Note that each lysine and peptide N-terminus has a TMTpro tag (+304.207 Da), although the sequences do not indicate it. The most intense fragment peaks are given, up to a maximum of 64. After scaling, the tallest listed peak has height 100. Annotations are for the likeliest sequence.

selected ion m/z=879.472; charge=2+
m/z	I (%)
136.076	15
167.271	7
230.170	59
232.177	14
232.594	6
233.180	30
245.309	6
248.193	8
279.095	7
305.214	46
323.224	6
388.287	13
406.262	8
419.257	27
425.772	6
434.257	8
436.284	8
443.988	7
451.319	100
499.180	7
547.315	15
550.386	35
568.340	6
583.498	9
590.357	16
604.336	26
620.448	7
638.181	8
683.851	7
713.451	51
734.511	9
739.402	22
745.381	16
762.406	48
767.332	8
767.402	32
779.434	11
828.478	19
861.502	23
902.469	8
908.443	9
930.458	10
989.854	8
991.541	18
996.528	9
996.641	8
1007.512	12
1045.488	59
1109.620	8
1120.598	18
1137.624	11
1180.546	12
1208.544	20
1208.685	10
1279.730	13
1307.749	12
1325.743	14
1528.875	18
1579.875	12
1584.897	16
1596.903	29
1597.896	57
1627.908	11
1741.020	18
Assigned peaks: y1 (451.319) | y2 (550.386) | y3 (713.451) | y4 (828.478) | y5 (991.541) | b1 (419.257) | b2 (547.315) | b3 (604.336) | b4 (767.402) | b5 (930.458) | b6 (1045.488) | b7 (1208.544) | a4 (739.402) | a5 (902.469) | int GYYD (499.180) | imm Y (136.076) | intact tag (305.214)
Possible sequences:
#1 NQGYYDYVK: 99%
PTMs: only the fixed ones; Chemical formula: C69[13C]14H122N14[15N]4O23; Theoretical neutral mass: 1756.9281 Da; Share of listed intensity explained: 44%; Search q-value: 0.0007; Source protein: 2-oxoglutarate dehydrogenase complex component E1 (Ogdh, Q60597); Residues: 962-970; Organism: Mus musculus; Neutral mass: 1756.929 Da; Order not shown by the fragments: none

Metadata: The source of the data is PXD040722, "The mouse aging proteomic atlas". Taxonomy: Mus musculus. Sample conditions: strain: C57BL/6J; genotype: wild type; mixed in run: ages 6, 15, 24 and 30 months. Digestion of the proteins employed trypsin. The data come from Orbitrap Fusion Lumos.